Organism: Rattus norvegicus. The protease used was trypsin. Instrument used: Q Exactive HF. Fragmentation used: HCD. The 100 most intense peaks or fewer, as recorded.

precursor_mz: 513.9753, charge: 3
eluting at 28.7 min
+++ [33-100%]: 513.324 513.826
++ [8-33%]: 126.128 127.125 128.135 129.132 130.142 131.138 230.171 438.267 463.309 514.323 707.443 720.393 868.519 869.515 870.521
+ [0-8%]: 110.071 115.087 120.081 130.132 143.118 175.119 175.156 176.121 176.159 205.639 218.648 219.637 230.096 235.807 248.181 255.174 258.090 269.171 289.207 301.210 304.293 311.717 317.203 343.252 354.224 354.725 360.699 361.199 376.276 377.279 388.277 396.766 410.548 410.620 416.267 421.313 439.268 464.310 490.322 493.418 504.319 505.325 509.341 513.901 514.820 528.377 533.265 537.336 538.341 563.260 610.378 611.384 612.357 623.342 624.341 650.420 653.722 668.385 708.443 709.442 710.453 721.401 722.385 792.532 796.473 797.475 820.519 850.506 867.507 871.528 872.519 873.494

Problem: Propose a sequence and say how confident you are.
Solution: (+229.16)-AHVIGIPC(+57.02)SK(+229.16)
Match confidence: very high, 99%

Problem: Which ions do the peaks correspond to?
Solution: 110.071 (Imm-H), 126.128 (reporter), 127.125 (reporter), 128.135 (reporter), 129.132 (reporter), 130.132 (reporter), 130.142 (reporter), 131.138 (reporter), 219.637 (b2++), 230.096 (int PC(+57.02)-CO), 230.171 (cleaved tag), 258.090 (int PC(+57.02)), 269.171 (b3++), 301.210 (b1), 354.224 (b5++), 354.725 (b5++ iso1), 360.699 (y4++), 361.199 (y4++ iso1), 376.276 (y1), 377.279 (y1 iso1), 438.267 (b2), 439.268 (b2 iso1), 463.309 (y2), 464.310 (y2 iso1), 509.341 (a3), 537.336 (b3), 538.341 (b3 iso1), 623.342 (y3), 624.341 (y3 iso1), 650.420 (b4), 707.443 (b5), 708.443 (b5 iso1), 709.442 (b5 iso2), 720.393 (y4), 721.401 (y4 iso1), 792.532 (a6), 820.519 (b6)

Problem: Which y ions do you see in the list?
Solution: y1, y2, y3 and y4.